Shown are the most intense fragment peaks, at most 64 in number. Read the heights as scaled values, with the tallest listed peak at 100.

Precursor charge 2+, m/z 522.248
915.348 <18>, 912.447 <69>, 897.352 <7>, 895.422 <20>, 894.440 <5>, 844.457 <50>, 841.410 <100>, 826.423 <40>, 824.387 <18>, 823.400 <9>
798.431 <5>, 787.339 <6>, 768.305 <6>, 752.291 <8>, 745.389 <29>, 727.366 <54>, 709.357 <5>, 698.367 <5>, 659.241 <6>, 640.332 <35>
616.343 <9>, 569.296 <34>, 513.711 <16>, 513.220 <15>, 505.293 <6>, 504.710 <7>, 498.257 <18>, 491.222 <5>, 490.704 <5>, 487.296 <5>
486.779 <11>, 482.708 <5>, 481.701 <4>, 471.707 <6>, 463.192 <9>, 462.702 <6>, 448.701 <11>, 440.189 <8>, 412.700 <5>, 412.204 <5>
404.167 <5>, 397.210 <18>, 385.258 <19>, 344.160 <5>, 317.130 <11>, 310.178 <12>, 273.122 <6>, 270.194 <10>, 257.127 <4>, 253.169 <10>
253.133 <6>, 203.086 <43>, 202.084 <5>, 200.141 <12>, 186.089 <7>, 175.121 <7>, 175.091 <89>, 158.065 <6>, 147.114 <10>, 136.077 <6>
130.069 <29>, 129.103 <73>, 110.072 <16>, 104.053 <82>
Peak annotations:
| m/z | ion |
|---|---|
| 147.114 | y1 |
| 310.178 | y2 |
| 397.210 | y3 |
| 498.257 | y4 |
| 569.296 | y5 |
| 640.332 | y6 |
| 727.366 | y7 |
| 841.410 | y8 |
| 912.447 | y9 |
| 203.086 | b2 |
| 317.130 | b3 |
| 129.103 | y1-H2O |
| 709.357 | y7-H2O |
| 823.400 | y8-H2O |
| 824.387 | y8-NH3 |
| 412.204 | y8-H2O++ |
| 412.700 | y8-NH3++ |
| 894.440 | y9-H2O |
| 895.422 | y9-NH3 |
| 175.091 | a2 |
| 186.089 | int AN |
| 202.084 | int NS |
| 273.122 | int ANS |
| 344.160 | int ANSA |
| 104.053 | imm(M) |
| 136.077 | imm(Y) |
Top candidate: MANSAATSYK [very strong]
Calculated mass: 1042.4753 Da
Matched intensity: 63%
Cleavages seen: 9 of 9
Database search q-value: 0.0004
Precursor neutral mass: 1042.481 Da
Order taken from the database: none

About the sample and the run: organism=Desulfofundulus sp. TPOSR. The proteins underwent trypsin digestion. Setup: Orbitrap Exploris 480, HCD.